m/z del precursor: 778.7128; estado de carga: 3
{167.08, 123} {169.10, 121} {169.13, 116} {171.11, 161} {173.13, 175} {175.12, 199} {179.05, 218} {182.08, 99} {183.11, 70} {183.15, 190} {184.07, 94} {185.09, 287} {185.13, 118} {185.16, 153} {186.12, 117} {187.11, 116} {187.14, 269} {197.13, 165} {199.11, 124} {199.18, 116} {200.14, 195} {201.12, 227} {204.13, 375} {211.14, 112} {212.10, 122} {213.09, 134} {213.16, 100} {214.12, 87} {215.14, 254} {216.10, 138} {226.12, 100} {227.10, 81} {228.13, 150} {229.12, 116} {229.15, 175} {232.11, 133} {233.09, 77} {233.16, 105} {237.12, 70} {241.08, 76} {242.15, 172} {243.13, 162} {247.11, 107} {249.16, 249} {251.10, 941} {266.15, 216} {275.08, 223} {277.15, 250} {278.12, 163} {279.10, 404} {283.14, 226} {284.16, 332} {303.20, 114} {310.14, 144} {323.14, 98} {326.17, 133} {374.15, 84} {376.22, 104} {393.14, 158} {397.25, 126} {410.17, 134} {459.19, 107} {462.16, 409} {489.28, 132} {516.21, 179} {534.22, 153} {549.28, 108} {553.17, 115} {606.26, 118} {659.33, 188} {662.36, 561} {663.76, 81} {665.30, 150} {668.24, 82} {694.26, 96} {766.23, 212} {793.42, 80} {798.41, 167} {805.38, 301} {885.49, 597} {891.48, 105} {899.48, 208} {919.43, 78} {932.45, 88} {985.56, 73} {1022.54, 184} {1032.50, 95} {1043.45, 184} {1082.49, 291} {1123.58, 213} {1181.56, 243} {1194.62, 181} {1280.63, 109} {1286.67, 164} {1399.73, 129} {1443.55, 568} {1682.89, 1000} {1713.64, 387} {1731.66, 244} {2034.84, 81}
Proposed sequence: DYNC[Carbamidomethyl]VPSVIYTHPEVAWVGK
Reliability: 0.99
Elemental formula: C107H156N26O31S
Precursor error: +0.6 ppm
Explained intensity: 31%
Bond coverage: 13 of 19
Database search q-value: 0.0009
Organism: Mus musculus
Cleavage: one end was not made by the enzyme
Order taken from the database: D1-Y2, S7-V8, P13-A16, G19-K20
Interpreted peaks:
m/z 204.13: y2
m/z 303.20: y3
m/z 489.28: y4
m/z 885.49: y8
m/z 1022.54: y9
m/z 1123.58: y10
m/z 1286.67: y11
m/z 1399.73: y12
m/z 793.42: y14^2
m/z 1682.89: y15
m/z 891.48: y16^2
m/z 279.10: b2
m/z 393.14: b3
m/z 553.17: b4
m/z 186.12: y2-H2O
m/z 187.11: y2-NH3
m/z 251.10: a2
m/z 266.15: internal VPS-H2O
m/z 284.16: internal VPS
m/z 326.17: internal PEV
m/z 374.15: internal NC[Carbamidomethyl]V
m/z 376.22: internal VIY
m/z 397.25: internal PSVI

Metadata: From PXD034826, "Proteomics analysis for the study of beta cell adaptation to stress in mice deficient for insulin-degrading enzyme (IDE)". Sample: Mus musculus. Conditions of this sample: strain: NOD; material: pancreatic islets. The proteins underwent trypsin digestion. Spectra from timsTOF. Fragment m/z values are singly charged equivalents where a charge could be assigned, and as recorded otherwise.